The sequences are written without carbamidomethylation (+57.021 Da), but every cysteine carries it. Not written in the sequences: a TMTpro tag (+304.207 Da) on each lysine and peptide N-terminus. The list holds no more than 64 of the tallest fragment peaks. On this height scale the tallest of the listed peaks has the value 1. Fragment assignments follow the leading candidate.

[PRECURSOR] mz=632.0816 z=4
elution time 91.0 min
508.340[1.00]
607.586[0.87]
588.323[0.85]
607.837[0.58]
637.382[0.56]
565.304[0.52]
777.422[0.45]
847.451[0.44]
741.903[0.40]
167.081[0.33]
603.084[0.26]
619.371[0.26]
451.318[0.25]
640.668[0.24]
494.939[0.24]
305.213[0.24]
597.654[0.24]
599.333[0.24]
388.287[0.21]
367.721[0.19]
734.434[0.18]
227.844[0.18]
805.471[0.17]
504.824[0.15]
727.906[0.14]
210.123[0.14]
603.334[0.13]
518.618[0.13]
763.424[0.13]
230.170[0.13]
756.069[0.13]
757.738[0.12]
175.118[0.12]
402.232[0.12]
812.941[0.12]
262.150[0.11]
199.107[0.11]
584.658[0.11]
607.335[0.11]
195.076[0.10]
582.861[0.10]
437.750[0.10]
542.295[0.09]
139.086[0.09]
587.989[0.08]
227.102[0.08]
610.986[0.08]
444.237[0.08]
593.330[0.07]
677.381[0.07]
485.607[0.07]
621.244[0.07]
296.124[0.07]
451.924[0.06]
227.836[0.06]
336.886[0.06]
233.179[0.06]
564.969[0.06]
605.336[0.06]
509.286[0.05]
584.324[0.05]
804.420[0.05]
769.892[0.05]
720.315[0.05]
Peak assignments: 199.107 PE-CO internal; 227.102 PE internal; 305.213 cleaved tag; 336.886 b3^3; 367.721 y4^2; 402.232 y5-H3PO4^2; 437.750 y6-H3PO4^2; 451.318 y1; 451.924 b6^3; 494.939 b7^3; 504.824 b3^2; 508.340 y2; 518.618 b8^3; 542.295 b9^3; 607.586 precursor-H3PO4^4; 607.837 precursor-H3PO4^4+i; 619.371 y3-H2O; 637.382 y3; 677.381 b6^2; 734.434 y4; 741.903 b7^2; 777.422 b8^2; 804.420 b9-NH3^2; 812.941 b9^2; 847.451 b10-H3PO4^2
Shortlist:
1. RKDSEEEAAS(ph)PEGK [99%]
Modifications: phosphorylation on S10
Molecular formula: C85[13C]21H177N22[15N]6O39P
Theoretical neutral mass: 2524.2992 Da
Precursor mass error: -0.8 ppm
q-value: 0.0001
Organism: Homo sapiens
Order taken from the database: R1-D3, S4-E6

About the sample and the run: Sample species: Homo sapiens. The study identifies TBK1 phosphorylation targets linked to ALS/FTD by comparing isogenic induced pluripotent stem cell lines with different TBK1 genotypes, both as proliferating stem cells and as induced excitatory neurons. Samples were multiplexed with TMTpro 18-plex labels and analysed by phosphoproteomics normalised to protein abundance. Conditions of this sample: method: TMTpro 18-plex, Orbitrap HCD MS2. Protease for the digest: trypsin. The technique used to fragment the peptides was HCD.